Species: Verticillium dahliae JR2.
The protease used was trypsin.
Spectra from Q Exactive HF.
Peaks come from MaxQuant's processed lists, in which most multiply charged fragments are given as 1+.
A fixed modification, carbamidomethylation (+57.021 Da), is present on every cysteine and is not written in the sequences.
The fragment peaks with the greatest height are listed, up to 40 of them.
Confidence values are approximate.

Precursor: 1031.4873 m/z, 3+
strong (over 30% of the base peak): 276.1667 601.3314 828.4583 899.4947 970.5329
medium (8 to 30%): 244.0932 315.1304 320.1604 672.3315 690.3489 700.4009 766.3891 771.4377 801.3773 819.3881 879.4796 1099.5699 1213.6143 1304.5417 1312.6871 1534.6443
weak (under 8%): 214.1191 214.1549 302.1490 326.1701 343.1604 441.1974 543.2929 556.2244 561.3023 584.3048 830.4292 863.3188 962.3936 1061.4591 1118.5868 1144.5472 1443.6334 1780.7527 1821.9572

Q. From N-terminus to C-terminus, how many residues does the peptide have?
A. The peptide has 29 residues.

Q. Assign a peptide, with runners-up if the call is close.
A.
  AFTLGAEEPDIDDCFVVNEAAGAVPLDTR (0.99)

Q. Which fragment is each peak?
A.
601.3314,y5
828.4583,y8
276.1667,y2
899.4947,y9
970.5329,y10
700.4009,y6
1213.6143,y12
819.3881,b8
1312.6871,y13
771.4377,y7
801.3773,b8-H2O
320.1604,b3
244.0932,internal-NE
672.3315,b7-H2O
690.3489,b7
1099.5699,y11
315.1304,internal-NEA
1534.6443,b14
543.2929,b6-H2O
302.1490,b3-H2O
584.3048,y5-NH3
1144.5472,b11
561.3023,b6
556.2244,internal-PDIDD
326.1701,internal-PDI
214.1191,internal-VN
441.1974,internal-PDID
343.1604,internal-VNE

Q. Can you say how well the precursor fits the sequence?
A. The calculated m/z equals 1031.4888; accordingly, the error equals -1.4 ppm.

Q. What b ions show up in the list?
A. b3, b6, b7, b8, b11 and b14.

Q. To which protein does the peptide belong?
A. Bifunctional protein GAL10 (BJF96_g4974, A0A2J8DBN5), residues 222 to 250.

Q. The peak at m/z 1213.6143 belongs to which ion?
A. The annotation at m/z 1213.6143 is y12, which stands for the last 12 residues (NEAAGAVPLDTR), charge 1+.